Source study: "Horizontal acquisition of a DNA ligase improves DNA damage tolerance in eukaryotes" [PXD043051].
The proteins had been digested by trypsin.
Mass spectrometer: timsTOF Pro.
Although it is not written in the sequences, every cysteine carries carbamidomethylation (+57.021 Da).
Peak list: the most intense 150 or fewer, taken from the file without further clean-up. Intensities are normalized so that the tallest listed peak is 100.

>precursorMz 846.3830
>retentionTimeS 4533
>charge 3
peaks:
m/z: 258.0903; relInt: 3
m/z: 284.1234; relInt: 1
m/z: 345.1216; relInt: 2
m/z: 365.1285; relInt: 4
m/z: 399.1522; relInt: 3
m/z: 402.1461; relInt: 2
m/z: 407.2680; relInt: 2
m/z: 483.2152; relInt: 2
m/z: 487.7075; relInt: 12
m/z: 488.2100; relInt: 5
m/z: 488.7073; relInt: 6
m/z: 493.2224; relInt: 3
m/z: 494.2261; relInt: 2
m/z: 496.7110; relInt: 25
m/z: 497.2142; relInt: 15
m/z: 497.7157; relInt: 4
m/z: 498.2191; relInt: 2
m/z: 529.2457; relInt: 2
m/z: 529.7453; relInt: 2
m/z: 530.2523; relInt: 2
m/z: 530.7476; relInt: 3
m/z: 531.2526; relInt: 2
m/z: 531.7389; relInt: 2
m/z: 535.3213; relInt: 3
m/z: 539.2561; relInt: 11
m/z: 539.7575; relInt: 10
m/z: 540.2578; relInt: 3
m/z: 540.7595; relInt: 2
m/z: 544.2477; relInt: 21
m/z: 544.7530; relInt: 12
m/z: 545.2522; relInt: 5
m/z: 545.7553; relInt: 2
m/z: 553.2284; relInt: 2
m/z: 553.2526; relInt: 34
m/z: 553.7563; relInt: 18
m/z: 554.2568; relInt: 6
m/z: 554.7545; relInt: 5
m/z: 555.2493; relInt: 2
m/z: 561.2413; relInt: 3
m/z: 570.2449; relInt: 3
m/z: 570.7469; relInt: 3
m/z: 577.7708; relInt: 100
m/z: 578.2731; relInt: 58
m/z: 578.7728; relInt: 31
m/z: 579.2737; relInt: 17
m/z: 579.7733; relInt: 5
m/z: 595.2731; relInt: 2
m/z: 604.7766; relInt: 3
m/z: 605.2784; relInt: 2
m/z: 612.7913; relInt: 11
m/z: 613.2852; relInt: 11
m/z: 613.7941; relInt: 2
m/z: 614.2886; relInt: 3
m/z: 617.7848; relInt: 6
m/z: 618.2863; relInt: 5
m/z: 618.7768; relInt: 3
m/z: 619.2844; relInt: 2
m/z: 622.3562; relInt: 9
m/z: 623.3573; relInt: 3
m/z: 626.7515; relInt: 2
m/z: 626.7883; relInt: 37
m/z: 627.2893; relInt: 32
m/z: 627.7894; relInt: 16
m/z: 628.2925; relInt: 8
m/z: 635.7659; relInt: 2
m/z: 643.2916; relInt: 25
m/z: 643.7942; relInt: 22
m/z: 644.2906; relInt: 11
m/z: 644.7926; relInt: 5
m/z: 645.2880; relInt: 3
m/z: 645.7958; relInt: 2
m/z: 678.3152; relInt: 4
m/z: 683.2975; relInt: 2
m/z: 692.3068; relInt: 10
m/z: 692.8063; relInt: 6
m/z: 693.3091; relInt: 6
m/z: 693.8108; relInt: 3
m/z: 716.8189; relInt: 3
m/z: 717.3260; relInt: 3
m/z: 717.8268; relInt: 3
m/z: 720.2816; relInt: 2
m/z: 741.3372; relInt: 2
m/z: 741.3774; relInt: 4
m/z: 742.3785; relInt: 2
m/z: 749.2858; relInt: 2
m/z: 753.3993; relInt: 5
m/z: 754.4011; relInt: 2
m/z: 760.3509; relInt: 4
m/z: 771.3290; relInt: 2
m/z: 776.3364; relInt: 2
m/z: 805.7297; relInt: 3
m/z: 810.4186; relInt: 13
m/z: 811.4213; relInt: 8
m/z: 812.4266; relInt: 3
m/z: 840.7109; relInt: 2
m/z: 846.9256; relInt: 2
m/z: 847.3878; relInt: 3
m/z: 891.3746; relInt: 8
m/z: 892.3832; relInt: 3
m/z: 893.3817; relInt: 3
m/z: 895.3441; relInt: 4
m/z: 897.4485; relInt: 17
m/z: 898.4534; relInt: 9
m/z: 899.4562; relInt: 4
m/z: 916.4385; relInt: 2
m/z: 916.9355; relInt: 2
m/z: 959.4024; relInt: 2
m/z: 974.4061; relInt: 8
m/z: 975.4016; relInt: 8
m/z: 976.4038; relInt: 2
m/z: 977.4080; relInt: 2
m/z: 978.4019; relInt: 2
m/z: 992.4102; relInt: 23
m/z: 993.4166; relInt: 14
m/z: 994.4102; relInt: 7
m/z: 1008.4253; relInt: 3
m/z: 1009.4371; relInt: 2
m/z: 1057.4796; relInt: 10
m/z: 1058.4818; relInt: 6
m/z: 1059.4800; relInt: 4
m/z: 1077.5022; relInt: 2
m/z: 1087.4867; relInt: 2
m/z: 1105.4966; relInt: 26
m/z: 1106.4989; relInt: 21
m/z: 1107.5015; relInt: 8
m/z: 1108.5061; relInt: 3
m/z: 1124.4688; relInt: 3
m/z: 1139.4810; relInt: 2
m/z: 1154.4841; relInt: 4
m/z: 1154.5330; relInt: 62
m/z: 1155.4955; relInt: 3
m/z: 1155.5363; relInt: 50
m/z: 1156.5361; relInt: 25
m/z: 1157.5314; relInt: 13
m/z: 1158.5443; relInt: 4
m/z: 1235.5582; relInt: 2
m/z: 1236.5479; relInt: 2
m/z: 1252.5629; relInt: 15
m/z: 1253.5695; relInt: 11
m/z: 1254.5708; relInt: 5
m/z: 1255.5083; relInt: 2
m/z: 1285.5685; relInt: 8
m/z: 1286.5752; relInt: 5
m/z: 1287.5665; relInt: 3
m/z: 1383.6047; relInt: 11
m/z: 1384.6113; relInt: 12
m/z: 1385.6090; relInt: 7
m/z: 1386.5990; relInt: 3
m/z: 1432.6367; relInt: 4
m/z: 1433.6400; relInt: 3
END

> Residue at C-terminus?
Lysine [K].

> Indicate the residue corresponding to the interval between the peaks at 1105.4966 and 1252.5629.
Gap of 147.0663 observed, consistent with residue mass 147.0684 for phenylalanine (F).

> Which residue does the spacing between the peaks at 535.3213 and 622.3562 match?
The step is 87.0349; serine (S) has residue mass 87.0320 and matches it.

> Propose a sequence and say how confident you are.
CGFKPGEDTIFMPCSGMSGAFLK - 0.99

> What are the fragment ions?
258.0903 PC internal | 284.1234 PGE internal | 345.1216 PCS internal | 365.1285 b3 | 399.1522 PGED internal | 402.1461 PCSG internal | 407.2680 y3 | 487.7075 b9-H2O^2 | 488.2100 b9-H2O^2 13C | 488.7073 b9-H2O^2 13C2 | 493.2224 b4 | 496.7110 b9^2 | 497.2142 b9^2 13C | 497.7157 b9^2 13C2 | 498.2191 b9^2 13C3 | 529.2457 y10^2 | 529.7453 y10^2 13C | 535.3213 y5 | 544.2477 b10-H2O^2 | 544.7530 b10-H2O^2 13C | 545.2522 b10-H2O^2 13C2 | 545.7553 b10-H2O^2 13C3 | 553.2526 b10^2 | 553.7563 b10^2 13C | 554.2568 b10^2 13C2 | 554.7545 b10^2 13C3 | 577.7708 y11^2 | 578.2731 y11^2 13C | 578.7728 y11^2 13C2 | 579.2737 y11^2 13C3 | 613.2852 PGEDTI internal | 614.2886 PGEDTI internal 13C | 617.7848 b11-H2O^2 | 618.2863 b11-H2O^2 13C | 622.3562 y6 | 623.3573 y6 13C | 626.7883 b11^2 | 627.2893 b11^2 13C | 627.7894 b11^2 13C2 | 628.2925 b11^2 13C3 | 643.2916 y12^2 | 643.7942 y12^2 13C | 644.2906 y12^2 13C2 | 644.7926 y12^2 13C3 | 683.2975 b12-H2O^2 | 692.3068 b12^2 | 692.8063 b12^2 13C | 693.3091 b12^2 13C2 | 693.8108 b12^2 13C3 | 716.8189 y13^2 | 717.3260 y13^2 13C | 717.8268 y13^2 13C2 | 753.3993 y7 | 754.4011 y7 13C | 776.3364 b7 | 810.4186 y8 | 811.4213 y8 13C | 812.4266 y8 13C2 | 840.7109 parent-NH3^3 | 891.3746 b8 | 892.3832 b8 13C | 893.3817 b8 13C2 | 897.4485 y9 | 898.4534 y9 13C | 899.4562 y9 13C2 | 974.4061 b9-H2O | 975.4016 b9-H2O 13C | 976.4038 b9-H2O 13C2 | 977.4080 b9-H2O 13C3 | 992.4102 b9 | 993.4166 b9 13C | 1057.4796 y10 | 1058.4818 y10 13C | 1059.4800 y10 13C2 | 1077.5022 a10 | 1087.4867 b10-H2O | 1105.4966 b10 | 1106.4989 b10 13C | 1107.5015 b10 13C2 | 1108.5061 b10 13C3 | 1139.4810 b21^2 | 1154.5330 y11 | 1155.5363 y11 13C | 1156.5361 y11 13C2 | 1157.5314 y11 13C3 | 1235.5582 b11-NH3 | 1252.5629 b11 | 1253.5695 b11 13C | 1254.5708 b11 13C2 | 1285.5685 y12 | 1286.5752 y12 13C | 1383.6047 b12 | 1384.6113 b12 13C | 1385.6090 b12 13C2 | 1432.6367 y13 | 1433.6400 y13 13C

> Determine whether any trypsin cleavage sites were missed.
Zero missed sites.